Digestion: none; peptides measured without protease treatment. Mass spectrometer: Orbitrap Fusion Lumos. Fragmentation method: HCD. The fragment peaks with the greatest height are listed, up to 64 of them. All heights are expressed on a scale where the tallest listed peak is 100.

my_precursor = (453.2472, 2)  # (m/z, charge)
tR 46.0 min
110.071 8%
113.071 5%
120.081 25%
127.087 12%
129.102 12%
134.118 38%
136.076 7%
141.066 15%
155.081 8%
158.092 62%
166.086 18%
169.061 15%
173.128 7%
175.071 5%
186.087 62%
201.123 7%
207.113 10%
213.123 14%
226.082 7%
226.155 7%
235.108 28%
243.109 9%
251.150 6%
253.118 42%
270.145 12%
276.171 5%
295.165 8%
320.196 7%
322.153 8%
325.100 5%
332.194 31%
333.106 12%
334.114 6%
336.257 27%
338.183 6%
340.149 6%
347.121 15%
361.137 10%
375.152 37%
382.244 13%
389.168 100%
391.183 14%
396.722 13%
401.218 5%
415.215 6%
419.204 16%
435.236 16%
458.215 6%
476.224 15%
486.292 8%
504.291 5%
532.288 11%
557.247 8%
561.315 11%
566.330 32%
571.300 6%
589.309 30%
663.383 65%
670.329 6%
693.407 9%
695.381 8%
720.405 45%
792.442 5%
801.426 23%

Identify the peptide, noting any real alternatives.
NAGPPSHII
Confidence: confident

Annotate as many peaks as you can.
110.071 imm(H) | 158.092 a2 | 169.061 b2-NH3 | 186.087 b2 | 226.082 b3-NH3 | 243.109 b3 | 322.153 b4-H2O | 332.194 y6^2 | 338.183 internal SHI | 382.244 y3 | 419.204 b5-H2O | 435.236 internal PSHI | 532.288 internal PPSHI | 566.330 y5 | 663.383 y6 | 720.405 y7

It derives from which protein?
Leucine-rich repeat-containing protein 41 (LRRC41, Q15345), residues 571 to 579.

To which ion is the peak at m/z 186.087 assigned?
The ion observed at m/z 186.087 is b2. It represents the first 2 residues (NA), charge 1+.